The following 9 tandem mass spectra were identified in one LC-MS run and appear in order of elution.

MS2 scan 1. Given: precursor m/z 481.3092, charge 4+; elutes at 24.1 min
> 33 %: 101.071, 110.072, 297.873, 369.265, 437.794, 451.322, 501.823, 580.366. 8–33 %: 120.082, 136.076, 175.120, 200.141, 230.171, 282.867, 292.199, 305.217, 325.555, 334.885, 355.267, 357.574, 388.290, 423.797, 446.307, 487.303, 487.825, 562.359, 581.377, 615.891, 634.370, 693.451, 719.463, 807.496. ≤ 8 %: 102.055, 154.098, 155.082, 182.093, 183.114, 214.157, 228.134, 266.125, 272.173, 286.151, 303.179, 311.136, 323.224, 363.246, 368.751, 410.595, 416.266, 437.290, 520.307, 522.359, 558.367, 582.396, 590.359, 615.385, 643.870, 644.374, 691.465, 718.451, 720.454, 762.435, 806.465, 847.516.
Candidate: [TMTpro]-K[TMTpro]HQINIEK[TMTpro]
Confidence: 99%
PTMs: a TMTpro tag on the N-terminus, a TMTpro tag on K1 and a TMTpro tag on K8; Chemical formula: C68[13C]21H151N17[15N]6O22; Backbone bonds with an ion: 7 of 7
Matched peaks:
451.32,y_1
580.37,y_2
693.45,y_3
807.50,y_4
369.27,b_1++
437.79,b_2++
292.20,b_2+++
501.82,b_3++
334.89,b_3+++
558.37,b_4++
615.39,b_5++
410.60,b_5+++
562.36,y_2-H2O
200.14,internal-IN-CO
228.13,internal-IN
266.13,internal-HQ
101.07,imm Q
102.06,imm E
110.07,imm H
305.22,whole tag
615.89,b_5++ 13C

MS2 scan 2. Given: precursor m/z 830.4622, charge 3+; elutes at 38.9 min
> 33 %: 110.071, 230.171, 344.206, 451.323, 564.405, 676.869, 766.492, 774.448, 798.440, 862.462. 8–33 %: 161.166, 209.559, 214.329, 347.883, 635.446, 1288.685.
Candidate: [TMTpro]-NK[TMTpro]AEDADIEEMALK[TMTpro]
Confidence: 90%
PTMs: a TMTpro tag on the N-terminus, a TMTpro tag on K2 and a TMTpro tag on K14; Chemical formula: C89[13C]21H184N20[15N]6O35S; Backbone bonds with an ion: 5 of 13
Matched peaks:
451.32,y_1
564.41,y_2
635.45,y_3
766.49,y_4
676.87,b_7++
862.46,b_10++

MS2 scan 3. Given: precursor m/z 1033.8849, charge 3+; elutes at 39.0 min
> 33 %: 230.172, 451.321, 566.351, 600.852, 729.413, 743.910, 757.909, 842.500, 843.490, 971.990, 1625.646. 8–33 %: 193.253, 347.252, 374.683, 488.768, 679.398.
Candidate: [TMTpro]-K[TMTpro]GQYDGQEAQNDAMILYDK[TMTpro]
Confidence: 90%
PTMs: a TMTpro tag on the N-terminus, a TMTpro tag on K1 and a TMTpro tag on K19; Chemical formula: C117[13C]21H218N28[15N]6O43S; Backbone bonds with an ion: 7 of 18
Matched peaks:
451.32,y_1
566.35,y_2
729.41,y_3
842.50,y_4
600.85,b_5++
757.91,b_8++
971.99,b_12++

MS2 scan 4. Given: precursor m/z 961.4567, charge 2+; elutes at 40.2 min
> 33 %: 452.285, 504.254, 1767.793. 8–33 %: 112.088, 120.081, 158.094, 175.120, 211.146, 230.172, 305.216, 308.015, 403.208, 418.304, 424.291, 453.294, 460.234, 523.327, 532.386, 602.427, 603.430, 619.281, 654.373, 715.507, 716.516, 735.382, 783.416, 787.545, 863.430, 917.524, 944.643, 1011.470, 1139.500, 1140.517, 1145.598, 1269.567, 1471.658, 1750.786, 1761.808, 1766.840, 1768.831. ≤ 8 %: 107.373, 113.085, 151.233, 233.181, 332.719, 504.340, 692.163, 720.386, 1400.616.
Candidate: [TMTpro]-FAMEQSFSADTGGGGR
Confidence: 99%
PTMs: a TMTpro tag on the N-terminus; Chemical formula: C75[13C]7H125N21[15N]2O28S; Backbone bonds with an ion: 9 of 15
Matched peaks:
175.12,y_1
403.21,y_5
504.25,y_6
619.28,y_7
1011.47,y_11
1139.50,y_12
452.29,b_1
523.33,b_2
654.37,b_3
783.42,b_4
158.09,y_1-NH3
424.29,a_1
112.09,imm R-NH3
120.08,imm F
305.22,whole tag

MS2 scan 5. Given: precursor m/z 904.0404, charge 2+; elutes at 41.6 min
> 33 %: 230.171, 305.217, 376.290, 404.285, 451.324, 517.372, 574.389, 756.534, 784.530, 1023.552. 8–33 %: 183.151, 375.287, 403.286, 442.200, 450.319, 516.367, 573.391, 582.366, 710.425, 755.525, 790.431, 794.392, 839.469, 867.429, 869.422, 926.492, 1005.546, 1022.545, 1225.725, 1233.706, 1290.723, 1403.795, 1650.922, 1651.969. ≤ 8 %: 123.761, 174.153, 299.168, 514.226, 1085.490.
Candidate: [TMTpro]-VLGPLPSEQMK[TMTpro]
Confidence: 99%
PTMs: a TMTpro tag on the N-terminus and a TMTpro tag on K11; Chemical formula: C69[13C]14H141N15[15N]4O22S; Backbone bonds with an ion: 9 of 10
Matched peaks:
451.32,y_1
582.37,y_2
710.43,y_3
839.47,y_4
926.49,y_5
1023.55,y_6
1233.71,y_8
1290.72,y_9
1403.80,y_10
404.29,b_1
517.37,b_2
574.39,b_3
784.53,b_5
1225.73,b_9
1005.55,y_6-H2O
376.29,a_1
756.53,a_5
442.20,internal-PSEQ
305.22,whole tag

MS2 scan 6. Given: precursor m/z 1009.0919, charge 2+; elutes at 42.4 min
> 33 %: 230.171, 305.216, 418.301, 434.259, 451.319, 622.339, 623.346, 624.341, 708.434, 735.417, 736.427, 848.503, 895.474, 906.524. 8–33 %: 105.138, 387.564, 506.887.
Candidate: [TMTpro]-ETSIIGVSLSSSTK[TMTpro]
Confidence: 90%
PTMs: a TMTpro tag on the N-terminus and a TMTpro tag on K14; Chemical formula: C75[13C]14H155N17[15N]4O30; Backbone bonds with an ion: 5 of 13
Matched peaks:
451.32,y_1
434.26,b_1
622.34,b_3
735.42,b_4
848.50,b_5
708.43,y_4-H2O
305.22,whole tag

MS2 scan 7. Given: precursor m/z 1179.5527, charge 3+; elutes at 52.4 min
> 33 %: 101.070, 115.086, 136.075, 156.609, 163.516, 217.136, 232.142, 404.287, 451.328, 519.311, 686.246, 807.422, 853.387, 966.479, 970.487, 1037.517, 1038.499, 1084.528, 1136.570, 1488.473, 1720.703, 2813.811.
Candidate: [TMTpro]-VDSSNYNPQPFWNAGC[Carbamidomethyl]QMVALNYQSEGR
Confidence: 90%
PTMs: a TMTpro tag on the N-terminus and carbamidomethylation on C16; Chemical formula: C147[13C]7H227N41[15N]2O49S2; Backbone bonds with an ion: 10 of 27
Matched peaks:
232.14,y_2
853.39,y_7
966.48,y_8
1037.52,y_9
1136.57,y_10
404.29,b_1
519.31,b_2
807.42,b_5
970.49,b_6
1084.53,b_7
136.08,imm Y

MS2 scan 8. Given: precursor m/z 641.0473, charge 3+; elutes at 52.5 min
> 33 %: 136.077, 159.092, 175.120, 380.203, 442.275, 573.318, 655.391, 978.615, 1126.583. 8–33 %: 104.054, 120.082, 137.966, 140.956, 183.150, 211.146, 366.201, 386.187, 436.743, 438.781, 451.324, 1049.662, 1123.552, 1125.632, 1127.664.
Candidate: [TMTpro]-HMWLAPILPGLVNR
Confidence: 99%
PTMs: a TMTpro tag on the N-terminus; Chemical formula: C84[13C]7H146N22[15N]2O19S; Backbone bonds with an ion: 7 of 13
Matched peaks:
175.12,y_1
655.39,y_6
978.62,y_9
1049.66,y_10
442.28,b_1
573.32,b_2
380.20,b_3++
436.74,b_4++
183.15,internal-PI-CO
211.15,internal-PI
104.05,imm M
159.09,imm W

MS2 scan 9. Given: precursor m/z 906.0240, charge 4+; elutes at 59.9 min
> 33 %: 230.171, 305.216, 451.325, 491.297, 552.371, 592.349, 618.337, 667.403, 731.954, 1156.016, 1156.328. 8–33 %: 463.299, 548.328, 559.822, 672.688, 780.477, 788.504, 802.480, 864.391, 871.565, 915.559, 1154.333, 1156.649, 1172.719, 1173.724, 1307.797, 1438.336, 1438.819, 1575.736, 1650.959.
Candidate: [TMTpro]-WTPIIK[TMTpro]DIMEDTIEDK[TMTpro]LDTK[TMTpro]
Confidence: 99%
PTMs: a TMTpro tag on the N-terminus, a TMTpro tag on K6, a TMTpro tag on K16 and a TMTpro tag on K20; Chemical formula: C139[13C]28H274N28[15N]8O48S; Backbone bonds with an ion: 10 of 19
Matched peaks:
451.33,y_1
552.37,y_2
667.40,y_3
780.48,y_4
491.30,b_1
592.35,b_2
802.48,b_4
915.56,b_5
731.95,b_7++
788.50,b_8++
1438.82,y_7-H2O
463.30,a_1
871.57,internal-PIIK[TMTpro]D
305.22,whole tag

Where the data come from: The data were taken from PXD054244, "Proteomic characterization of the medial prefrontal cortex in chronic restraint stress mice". The biological source of the sample is Mus musculus. Sample details: material: medial prefrontal cortex. Digested with trypsin. The mass spectrometer used for acquisition was Orbitrap Fusion Lumos.